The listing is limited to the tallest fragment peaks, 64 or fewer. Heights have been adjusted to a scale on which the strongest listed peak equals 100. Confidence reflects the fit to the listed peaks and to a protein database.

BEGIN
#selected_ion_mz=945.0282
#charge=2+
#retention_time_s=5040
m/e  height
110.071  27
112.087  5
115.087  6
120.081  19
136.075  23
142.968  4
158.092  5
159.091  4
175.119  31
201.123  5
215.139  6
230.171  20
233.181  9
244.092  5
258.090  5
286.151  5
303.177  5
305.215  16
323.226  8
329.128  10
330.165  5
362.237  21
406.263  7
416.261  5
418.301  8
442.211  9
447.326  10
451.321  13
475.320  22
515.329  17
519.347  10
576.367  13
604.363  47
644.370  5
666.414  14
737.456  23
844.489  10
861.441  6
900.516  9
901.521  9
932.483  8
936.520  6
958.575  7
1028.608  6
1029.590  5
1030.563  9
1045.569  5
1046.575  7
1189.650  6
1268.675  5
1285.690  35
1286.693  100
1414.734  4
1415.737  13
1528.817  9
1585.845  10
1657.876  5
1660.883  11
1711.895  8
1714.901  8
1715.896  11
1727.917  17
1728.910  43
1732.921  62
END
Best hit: [+304.2071]-GLEPC[+57.0215]AISIEVLGAR
Certainty: 99%
Not ruled out: none
Calculated monoisotopic mass: 1888.0413 Da; Intensity explained: 36%; Bond coverage: 11 of 14; Protein match: 1-phosphatidylinositol 4,5-bisphosphate phosphodiesterase gamma-1 (PLCG1, P19174); Position in protein: 1084-1098; Neutral mass: 1888.042 Da
Fragment ions:
- 604.363: b3
- 1285.690: y12
- 175.119: y1
- 475.320: b2
- 362.237: b1
- 515.329: y5
- 305.215: cleaved tag
- 576.367: a3
- 329.128: PC[+57.0215]A internal
- 447.326: a2
- 844.489: y8
- 442.211: PC[+57.0215]AI internal
- 932.483: b6
- 936.520: parent-NH3++
- 861.441: b5
- 1028.608: y10
- 303.177: y3
- 1045.569: b7
- 1268.675: y12-NH3
- 644.370: y6
- 416.261: y4
- 330.165: SIE internal
- 112.087: imm R-NH3
- 286.151: y3-NH3
- 158.092: y1-NH3
- 1414.734: y13

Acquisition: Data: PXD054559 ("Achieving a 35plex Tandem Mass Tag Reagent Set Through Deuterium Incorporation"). Species sampled: Homo sapiens. Proteolysis was carried out with trypsin. Fragmented using HCD.